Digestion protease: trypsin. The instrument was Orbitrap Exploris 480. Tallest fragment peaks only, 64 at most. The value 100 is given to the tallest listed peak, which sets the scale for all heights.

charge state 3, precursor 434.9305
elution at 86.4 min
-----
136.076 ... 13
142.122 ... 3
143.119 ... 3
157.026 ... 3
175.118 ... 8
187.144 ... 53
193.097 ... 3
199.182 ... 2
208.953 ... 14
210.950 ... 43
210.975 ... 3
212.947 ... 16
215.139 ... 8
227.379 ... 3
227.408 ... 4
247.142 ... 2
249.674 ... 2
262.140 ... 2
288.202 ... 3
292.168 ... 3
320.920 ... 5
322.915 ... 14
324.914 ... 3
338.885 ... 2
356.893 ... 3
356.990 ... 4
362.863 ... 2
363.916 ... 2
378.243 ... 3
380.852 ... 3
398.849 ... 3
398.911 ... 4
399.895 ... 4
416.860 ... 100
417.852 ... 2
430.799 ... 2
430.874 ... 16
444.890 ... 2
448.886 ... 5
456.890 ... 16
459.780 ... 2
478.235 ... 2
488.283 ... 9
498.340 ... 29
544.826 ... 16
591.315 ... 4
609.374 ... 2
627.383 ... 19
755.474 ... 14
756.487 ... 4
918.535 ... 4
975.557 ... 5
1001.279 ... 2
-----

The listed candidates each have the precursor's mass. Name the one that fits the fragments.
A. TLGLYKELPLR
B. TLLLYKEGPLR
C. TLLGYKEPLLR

C
Matching the b and y ions to the spectrum gives 11 for A, 7 for B and 13 for C.

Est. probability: 99%
Interpreted peaks: a2+ = 187.14; y4+ = 498.34; y5+ = 627.38; y9++ = 544.83; y6+ = 755.47; Y immonium = 136.08; y8++ = 488.28; b2+ = 215.14; y1+ = 175.12; y8+ = 975.56; y7+ = 918.54; y6++ = 378.24; y2+ = 288.20; y7++ = 459.78; y5-H2O+ = 609.37; y4++ = 249.67